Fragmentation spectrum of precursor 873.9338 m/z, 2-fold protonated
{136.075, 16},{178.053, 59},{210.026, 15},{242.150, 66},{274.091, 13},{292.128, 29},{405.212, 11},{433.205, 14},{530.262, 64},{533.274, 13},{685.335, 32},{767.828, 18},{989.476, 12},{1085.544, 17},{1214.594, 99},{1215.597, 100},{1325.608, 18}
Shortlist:
1) AAVYQPQPHPQPPPYG 90%
Calculated mass: 1745.8526 Da; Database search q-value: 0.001; Observed mass: 1745.853 Da
Ion assignments:
{136.075, 16} (Y immonium),{178.053, 59} (none),{210.026, 15} (none),{242.150, 66} (b3),{274.091, 13} (none),{292.128, 29} (int. YQ),{405.212, 11} (b4),{433.205, 14} (y4),{530.262, 64} (y5),{533.274, 13} (b5),{685.335, 32} (none),{767.828, 18} (none),{989.476, 12} (y9),{1085.544, 17} (none),{1214.594, 99} (y11),{1215.597, 100} (y11 13C),{1325.608, 18} (y12-NH3)

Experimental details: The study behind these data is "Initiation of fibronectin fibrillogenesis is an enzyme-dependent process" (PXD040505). Species: Homo sapiens. The study asks whether fibronectin fibril formation starts with an enzyme-dependent step before force transmission, namely fibronectin oxidation by lysyl oxidase family members. Mass spectrometry was used to detect oxidation of lysine residues on fibronectin. Proteolysis: trypsin. Acquired with HCD fragmentation.